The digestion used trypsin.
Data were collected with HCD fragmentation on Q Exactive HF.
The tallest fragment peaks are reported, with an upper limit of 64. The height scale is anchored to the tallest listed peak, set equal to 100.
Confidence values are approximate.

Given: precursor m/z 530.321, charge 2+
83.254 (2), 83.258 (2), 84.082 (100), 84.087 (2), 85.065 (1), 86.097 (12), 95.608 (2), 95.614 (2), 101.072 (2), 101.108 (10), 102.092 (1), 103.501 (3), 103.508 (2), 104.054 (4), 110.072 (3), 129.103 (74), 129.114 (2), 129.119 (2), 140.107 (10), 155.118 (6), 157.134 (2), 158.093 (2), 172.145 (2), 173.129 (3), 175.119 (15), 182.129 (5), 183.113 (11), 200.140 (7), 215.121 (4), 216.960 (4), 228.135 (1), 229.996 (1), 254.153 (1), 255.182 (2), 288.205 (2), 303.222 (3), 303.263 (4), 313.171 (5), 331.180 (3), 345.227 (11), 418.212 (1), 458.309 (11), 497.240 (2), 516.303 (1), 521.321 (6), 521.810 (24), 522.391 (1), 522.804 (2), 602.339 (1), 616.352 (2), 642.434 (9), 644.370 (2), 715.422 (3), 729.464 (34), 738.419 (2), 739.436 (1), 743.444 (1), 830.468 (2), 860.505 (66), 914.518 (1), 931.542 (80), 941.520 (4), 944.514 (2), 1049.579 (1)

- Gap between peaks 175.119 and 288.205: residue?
  The peaks are 113.086 apart, matching leucine or isoleucine (L/I) with residue mass 113.084.

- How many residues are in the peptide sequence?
  9 residues in total.

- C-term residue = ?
  Arginine [R].

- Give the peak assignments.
  y1 +R 175.119, y2 +L 288.205, y3 +G 345.227, y4 +L 458.309, y5 +K[Propionyl] 642.434, y6 +S 729.464, y7 +M 860.505, y8 +A 931.542, b2 +KA 200.140, b3 +M 331.180, b4 +S 418.212, b5 +K[Propionyl] 602.339, b6 +L 715.422, y1-NH3 158.093, y8-NH3 914.518, b2-H2O 182.129, b2-NH3 183.113, b3-H2O 313.171, a1 101.108, a2 172.145, p-H2O^2 521.321, p-NH3^2 521.810, immonium K-NH3 84.082, immonium L/I 86.097, immonium M 104.054, immonium R 129.114

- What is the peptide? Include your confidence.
  KAMSK[Propionyl]LGLR
Posterior probability: 90%